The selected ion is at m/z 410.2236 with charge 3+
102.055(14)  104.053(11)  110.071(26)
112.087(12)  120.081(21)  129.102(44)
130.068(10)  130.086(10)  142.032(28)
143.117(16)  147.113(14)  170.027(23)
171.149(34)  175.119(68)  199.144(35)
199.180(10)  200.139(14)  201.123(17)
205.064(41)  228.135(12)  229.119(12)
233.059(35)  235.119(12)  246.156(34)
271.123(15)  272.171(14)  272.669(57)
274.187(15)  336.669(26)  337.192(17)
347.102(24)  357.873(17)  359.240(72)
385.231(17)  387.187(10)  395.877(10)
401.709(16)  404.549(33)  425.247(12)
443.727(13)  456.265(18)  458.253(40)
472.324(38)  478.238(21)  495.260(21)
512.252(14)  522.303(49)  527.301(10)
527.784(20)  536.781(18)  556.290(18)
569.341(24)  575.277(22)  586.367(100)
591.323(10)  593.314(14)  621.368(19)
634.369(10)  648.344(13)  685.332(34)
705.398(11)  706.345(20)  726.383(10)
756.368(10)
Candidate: [Delta:H(2)C(2)]-MRIEEAAARR (toss-up, 45%); or none of these (toss-up, 55%)
Observed mass: 1227.649 Da
Assignments: 102.055 -> immonium E; 104.053 -> immonium M; 112.087 -> immonium R-NH3; 130.068 -> a(1); 175.119 -> y(1); 272.669 -> y(5)^2; 337.192 -> y(6)^2; 357.873 -> y(9)^3; 385.231 -> y(3)-NH3; 401.709 -> y(7)^2; 404.549 -> p-NH3^3; 456.265 -> y(4)-NH3; 458.253 -> y(8)^2; 527.301 -> y(5)-NH3; 556.290 -> b(4); 685.332 -> b(5); 756.368 -> b(6)

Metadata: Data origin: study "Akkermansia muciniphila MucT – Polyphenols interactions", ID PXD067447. Taxonomy: Akkermansia muciniphila ATCC BAA-835. Experimental condition: strain: MucT (ATCC BAA-835); material: cells; medium: basal medium; treatment: vehicle control; time: 21 h. Digest: trypsin. Instrument: Orbitrap Exploris 480 (fragmentation by HCD).